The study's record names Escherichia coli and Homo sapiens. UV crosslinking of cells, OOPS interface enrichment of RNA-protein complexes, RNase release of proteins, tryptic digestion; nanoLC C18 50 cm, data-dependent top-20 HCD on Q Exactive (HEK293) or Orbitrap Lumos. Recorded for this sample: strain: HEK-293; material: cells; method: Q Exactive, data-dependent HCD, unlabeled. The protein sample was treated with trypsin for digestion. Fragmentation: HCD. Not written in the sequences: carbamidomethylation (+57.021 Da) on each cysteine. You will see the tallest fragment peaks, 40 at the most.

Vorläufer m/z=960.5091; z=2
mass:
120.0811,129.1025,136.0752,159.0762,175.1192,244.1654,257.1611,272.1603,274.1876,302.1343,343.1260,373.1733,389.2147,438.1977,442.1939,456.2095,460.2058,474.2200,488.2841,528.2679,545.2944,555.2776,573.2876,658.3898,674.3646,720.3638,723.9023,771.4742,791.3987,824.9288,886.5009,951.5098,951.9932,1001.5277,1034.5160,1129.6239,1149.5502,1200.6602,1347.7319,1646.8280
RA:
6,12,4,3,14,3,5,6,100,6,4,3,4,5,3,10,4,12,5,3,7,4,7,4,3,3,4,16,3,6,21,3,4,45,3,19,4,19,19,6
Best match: TGISDVFAKN(deam)DLAVVDVR
Confidence: 99%
Molecular formula: C84H138N22O29; Theoretical neutral mass: 1919.0000 Da; Precursor mass error: +1.9 ppm; Matched intensity: 92%; Cleavages seen: 14 of 17; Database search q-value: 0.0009; Taxon: Homo sapiens; Precursor neutral mass: 1919.004 Da; Order not fixed by the main ion series: T1-G2, S4-D5, A13-V14
Annotation: immonium F (120.08); b2 (159.08); y1 (175.12); a3 (244.17); y2-NH3 (257.16); b3 (272.16); y2 (274.19); int SDV (302.13); int GISD (373.17); y3 (389.21); b5-H2O (456.21); b5 (474.22); y4 (488.28); a6 (545.29); b6-H2O (555.28); b6 (573.29); y6 (658.39); y12^2 (674.36); b7 (720.36); y13^2 (723.90); y7 (771.47); b8 (791.40); y15^2 (824.93); y8 (886.50); prec-H2O^2 (951.51); prec-NH3^2 (951.99); y9 (1001.53); b10 (1034.52); y10 (1129.62); b11 (1149.55); y11 (1200.66); y12 (1347.73); b16 (1646.83)